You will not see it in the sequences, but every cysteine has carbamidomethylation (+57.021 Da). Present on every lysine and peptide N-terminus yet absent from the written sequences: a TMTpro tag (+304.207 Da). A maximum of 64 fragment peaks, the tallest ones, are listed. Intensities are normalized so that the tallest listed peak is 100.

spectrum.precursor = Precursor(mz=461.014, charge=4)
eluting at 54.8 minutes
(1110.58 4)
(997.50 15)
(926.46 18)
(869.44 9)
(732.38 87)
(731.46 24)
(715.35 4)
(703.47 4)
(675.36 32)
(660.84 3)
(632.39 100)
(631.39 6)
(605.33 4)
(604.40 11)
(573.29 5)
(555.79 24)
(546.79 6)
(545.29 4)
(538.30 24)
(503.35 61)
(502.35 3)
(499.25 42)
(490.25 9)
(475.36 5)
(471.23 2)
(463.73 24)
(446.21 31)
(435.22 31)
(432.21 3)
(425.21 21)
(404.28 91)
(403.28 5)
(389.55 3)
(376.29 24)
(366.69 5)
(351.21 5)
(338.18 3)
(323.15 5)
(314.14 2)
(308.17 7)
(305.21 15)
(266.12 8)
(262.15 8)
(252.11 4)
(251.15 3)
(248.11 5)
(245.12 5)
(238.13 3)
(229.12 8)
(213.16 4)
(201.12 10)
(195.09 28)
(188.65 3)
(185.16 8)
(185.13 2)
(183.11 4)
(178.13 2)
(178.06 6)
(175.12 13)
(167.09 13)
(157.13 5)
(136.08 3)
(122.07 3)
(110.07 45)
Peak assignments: 175.12: y1; 262.15: y2; 425.21: y3; 538.30: y4; 675.36: y5; 338.18: y5(2+); 732.38: y6; 366.69: y6(2+); 869.44: y7; 435.22: y7(2+); 926.46: y8; 463.73: y8(2+); 997.50: y9; 499.25: y9(2+); 1110.58: y10; 555.79: y10(2+); 605.33: y11(2+); 404.28: b1; 503.35: b2; 632.39: b3; 731.46: b4; 245.12: y2-NH3; 715.35: y6-NH3; 490.25: y9-H2O(2+); 546.79: y10-H2O(2+); 660.84: y12-H2O(2+); 376.29: a1; 475.36: a2; 604.40: a3; 703.47: a4; 157.13: LA-CO internal; 167.09: GH-CO internal; 185.13: LA internal; 185.16: VL-CO internal; 195.09: GH internal; 201.12: VE-CO internal; 213.16: VL internal; 229.12: VE internal; 251.15: HL internal; 252.11: GHG internal; 266.12: AGH internal; 308.17: GHL internal; 323.15: AGHG internal; 471.23: GHLY internal; 110.07: Imm-H; 136.08: Imm-Y; 305.21: whole tag
Interpretation: VVEVLAGHGHLYSR
Confidence: confident, 99%
Also possible: none found
PTMs: only the fixed ones
Monoisotopic mass: 1840.0280 Da
From protein: Fatty acid synthase (FASN, P49327)
Taxon: Homo sapiens
Stretches of unproven order: none

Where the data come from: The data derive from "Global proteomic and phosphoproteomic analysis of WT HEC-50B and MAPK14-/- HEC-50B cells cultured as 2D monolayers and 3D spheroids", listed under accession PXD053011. Origin (species): Homo sapiens. Recorded for this sample: strain: HEC-50B; material: cells; time: 12 days culture; extract: phosphopeptides (Fe-NTA enrichment); mixed conditions: wild type and MAPK14 knockout, 2D monolayer and 3D spheroid; fraction: 2. The protease here was trypsin. Acquisition: HCD on Orbitrap Exploris 480.